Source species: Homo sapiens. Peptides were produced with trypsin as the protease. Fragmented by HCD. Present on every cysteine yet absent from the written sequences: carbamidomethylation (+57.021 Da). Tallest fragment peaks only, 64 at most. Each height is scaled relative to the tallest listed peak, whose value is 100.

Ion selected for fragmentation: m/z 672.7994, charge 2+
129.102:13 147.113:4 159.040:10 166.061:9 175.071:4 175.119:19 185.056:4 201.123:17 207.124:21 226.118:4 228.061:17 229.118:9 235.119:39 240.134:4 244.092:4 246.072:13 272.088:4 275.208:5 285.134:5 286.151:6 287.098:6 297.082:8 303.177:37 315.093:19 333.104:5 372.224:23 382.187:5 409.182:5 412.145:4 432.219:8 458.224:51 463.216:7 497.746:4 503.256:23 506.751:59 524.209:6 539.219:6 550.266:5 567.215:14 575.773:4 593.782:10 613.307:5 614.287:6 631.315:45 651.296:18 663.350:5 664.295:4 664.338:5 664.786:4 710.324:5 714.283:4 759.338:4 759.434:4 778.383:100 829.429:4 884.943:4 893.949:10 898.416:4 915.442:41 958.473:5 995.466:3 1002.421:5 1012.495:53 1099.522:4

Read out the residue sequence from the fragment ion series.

Charge 2+ and m/z 672.7994 put the neutral mass of the precursor at 1343.584 Da.

With water plus a proton (19.018) as the starting point, the y ladder from the C-terminus reads:
y1 175.119: +156.101 = R
y2 303.177: +128.058 = Q
y3 432.219: +129.042 = E
y4 503.256: +71.037 = A
y5 631.315: +128.059 = Q
y6 778.383: +147.068 = F
y7 915.442: +137.059 = H
y8 1012.495: +97.053 = P
y9 1099.522: +87.027 = S
From the last y ion up to MH+: 245.07 = possibly M + N (order not shown)

b series, N-terminal end first, starting from the mass of a proton (1.007):
b1 159.040: +158.033 = D with the terminal +43.01
b2 246.072: +87.032 = S
b3 333.104: +87.032 = S
b5 567.215: +234.111 = possibly A + Y, or F + S, or H + P (order not shown)
b6 714.283: +147.068 = F

The spectrum is assigned to [+43.0058]-DSSPHFQAEQR, calculated mass 1343.585 Da.

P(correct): 99%
Matched peaks:
778.383	y6
506.751	y8 2+
1012.495	y8
458.224	y7 2+
631.315	y5
915.442	y7
235.119	int. PH
303.177	y2
503.256	y4
207.124	int. PH-CO
315.093	b3-H2O
175.119	y1
228.061	b2-H2O
567.215	b5
246.072	b2
159.040	b1
593.782	y10 2+
432.219	y3
286.151	y2-NH3
614.287	y5-NH3
539.219	a5
710.324	int. PHFQAE
285.134	int. HF
409.182	int. SSPH
333.104	b3
550.266	y9 2+
613.307	y5-H2O
382.187	int. PHF
714.283	b6
898.416	y7-NH3
175.071	int. SS
497.746	y8-H2O 2+
1099.522	y9
412.145	b4-H2O
995.466	y8-NH3